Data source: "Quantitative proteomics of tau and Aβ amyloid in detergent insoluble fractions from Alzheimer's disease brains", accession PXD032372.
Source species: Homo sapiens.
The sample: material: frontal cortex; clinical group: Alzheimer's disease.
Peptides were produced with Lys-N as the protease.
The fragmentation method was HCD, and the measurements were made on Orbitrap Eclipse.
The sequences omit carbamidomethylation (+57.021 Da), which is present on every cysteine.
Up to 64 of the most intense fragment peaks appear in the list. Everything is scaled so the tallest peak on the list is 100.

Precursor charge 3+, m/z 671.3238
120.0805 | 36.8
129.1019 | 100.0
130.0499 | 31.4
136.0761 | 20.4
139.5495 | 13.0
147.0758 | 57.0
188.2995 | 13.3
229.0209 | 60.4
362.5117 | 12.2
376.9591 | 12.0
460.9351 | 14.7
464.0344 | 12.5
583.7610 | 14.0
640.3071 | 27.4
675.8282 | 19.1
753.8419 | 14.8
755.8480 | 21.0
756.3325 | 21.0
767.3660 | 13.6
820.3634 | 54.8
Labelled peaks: [(147.0758, "y1+ +Q"), (583.7610, "b9++"), (640.3071, "b10++ +L"), (755.8480, "b12++ +CA"), (820.3634, "b13++ +E"), (130.0499, "y1-NH3+"), (120.0805, "imm. F")]
Putative IDs:
1. KM(ox)NRSQFEELCAELLQ, fairly confident
Mods: oxidation on M2 | Chemical formula: C84H138N24O29S2 | Mass error: -0.4 ppm | Share of listed intensity explained: 43% | Bond coverage: 5 of 15 | Organism: Homo sapiens | Order not fixed by the main ion series: K1-E9, C11-A12